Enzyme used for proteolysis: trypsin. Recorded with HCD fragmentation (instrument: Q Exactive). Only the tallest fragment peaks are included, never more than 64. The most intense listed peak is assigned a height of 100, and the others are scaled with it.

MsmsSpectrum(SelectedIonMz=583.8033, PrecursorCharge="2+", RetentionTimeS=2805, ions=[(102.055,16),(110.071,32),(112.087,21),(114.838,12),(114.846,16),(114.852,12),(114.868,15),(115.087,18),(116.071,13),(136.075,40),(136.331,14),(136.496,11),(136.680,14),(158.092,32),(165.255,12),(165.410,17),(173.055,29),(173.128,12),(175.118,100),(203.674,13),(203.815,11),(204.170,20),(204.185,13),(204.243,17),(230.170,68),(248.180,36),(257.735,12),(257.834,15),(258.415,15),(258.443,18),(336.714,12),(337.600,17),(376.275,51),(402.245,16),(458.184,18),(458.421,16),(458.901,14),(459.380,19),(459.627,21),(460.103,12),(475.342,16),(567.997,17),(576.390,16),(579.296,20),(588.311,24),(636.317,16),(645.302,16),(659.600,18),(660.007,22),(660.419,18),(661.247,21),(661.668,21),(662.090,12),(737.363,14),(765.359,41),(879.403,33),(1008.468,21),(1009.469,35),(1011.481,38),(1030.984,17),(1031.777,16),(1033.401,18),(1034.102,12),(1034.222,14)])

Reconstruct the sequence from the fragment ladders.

The precursor m/z of 583.8033 at charge 2+ translates to a neutral mass of 1165.592 Da.

y series | from C-terminus | start H2O + H+ (19.018):
y1 175.118: +156.100 = R
y3 402.245: +227.127 = a gap, perhaps A + R, or L/I + N, or Q + V
y(n) 588.311: +186.066 = a gap, perhaps W, or A + D, or E + G
Intact peptide (MH+) less the final y ion: 578.29 = a gap, perhaps W + Y, after taking off the terminal +229.16

b-ion ladder, read starting at the N-terminus, from a single proton (1.007):
b(n) 579.296: +578.289 = a gap, perhaps W + Y, after taking off the terminal +229.16
b(n) 636.317: +57.021 = G
b(n) 765.359: +129.042 = E
b(n) 879.403: +114.044 = N
From: last b ion; to: whole peptide (MH+ - H2O); difference: 269.19 = a gap, perhaps L/I + R

Between the cleavages of b 879.403 and y 175.118, by the precursor mass: 113.09 = L/I

Sequence with mass gaps: <gap 578.289>GENLR. Read L as L or I.

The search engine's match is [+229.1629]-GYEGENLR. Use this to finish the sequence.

- [+229.1629]-GYE: calculated 578.290, observed 578.289
Its calculated mass is 1165.593 Da, and the precursor gives 1165.592.

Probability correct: 95%
Assigned peaks:
175.118 → y1
230.170 → tag ion
765.359 → b5
136.075 → immonium Y
879.403 → b6
158.092 → y1-NH3
588.311 → y5
112.087 → immonium R-NH3
579.296 → b3
102.055 → immonium E
402.245 → y3
636.317 → b4
737.363 → a5